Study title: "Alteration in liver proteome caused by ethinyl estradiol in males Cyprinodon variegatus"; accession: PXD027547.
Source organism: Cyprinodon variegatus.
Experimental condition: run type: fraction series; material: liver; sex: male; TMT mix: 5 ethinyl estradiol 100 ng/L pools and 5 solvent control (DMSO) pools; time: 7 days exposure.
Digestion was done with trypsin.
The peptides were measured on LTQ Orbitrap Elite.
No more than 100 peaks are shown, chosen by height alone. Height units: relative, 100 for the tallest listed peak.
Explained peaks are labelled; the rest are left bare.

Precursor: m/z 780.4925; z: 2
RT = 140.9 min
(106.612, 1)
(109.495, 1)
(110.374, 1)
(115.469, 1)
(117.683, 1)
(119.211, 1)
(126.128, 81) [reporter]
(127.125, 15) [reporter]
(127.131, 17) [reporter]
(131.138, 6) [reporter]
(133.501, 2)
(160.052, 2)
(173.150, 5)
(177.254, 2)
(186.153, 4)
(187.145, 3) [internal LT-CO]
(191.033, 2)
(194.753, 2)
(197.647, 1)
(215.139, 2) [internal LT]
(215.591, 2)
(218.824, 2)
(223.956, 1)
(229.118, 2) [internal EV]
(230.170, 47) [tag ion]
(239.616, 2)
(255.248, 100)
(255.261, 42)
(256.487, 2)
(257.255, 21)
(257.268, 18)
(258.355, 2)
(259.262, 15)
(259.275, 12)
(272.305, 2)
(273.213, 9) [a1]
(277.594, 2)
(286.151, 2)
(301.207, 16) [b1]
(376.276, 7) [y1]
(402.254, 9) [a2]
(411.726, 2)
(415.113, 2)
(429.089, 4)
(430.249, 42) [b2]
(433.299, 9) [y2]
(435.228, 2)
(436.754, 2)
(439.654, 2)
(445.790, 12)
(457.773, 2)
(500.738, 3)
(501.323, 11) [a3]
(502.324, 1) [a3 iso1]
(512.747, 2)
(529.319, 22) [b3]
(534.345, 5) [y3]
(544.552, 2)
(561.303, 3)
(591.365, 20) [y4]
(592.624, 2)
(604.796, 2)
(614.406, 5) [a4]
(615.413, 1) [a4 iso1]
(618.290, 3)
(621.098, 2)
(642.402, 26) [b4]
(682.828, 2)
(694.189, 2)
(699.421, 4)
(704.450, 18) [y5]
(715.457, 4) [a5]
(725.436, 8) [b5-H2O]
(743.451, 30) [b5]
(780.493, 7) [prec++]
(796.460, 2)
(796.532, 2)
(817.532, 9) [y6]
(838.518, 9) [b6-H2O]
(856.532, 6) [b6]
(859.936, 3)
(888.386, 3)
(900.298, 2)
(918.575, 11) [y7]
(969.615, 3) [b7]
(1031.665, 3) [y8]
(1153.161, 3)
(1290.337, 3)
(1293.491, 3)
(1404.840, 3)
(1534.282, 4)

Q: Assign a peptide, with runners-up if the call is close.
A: {"(+229.16)-AEVLTILGTGK(+229.16)": "99%"}

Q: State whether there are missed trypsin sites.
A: There are none.

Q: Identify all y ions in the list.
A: y1, y2, y3, y4, y5, y6, y7 and y8.

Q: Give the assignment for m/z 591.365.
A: mz=591.365; ion=y4; description=the last 4 residues (GTGK), charge 1+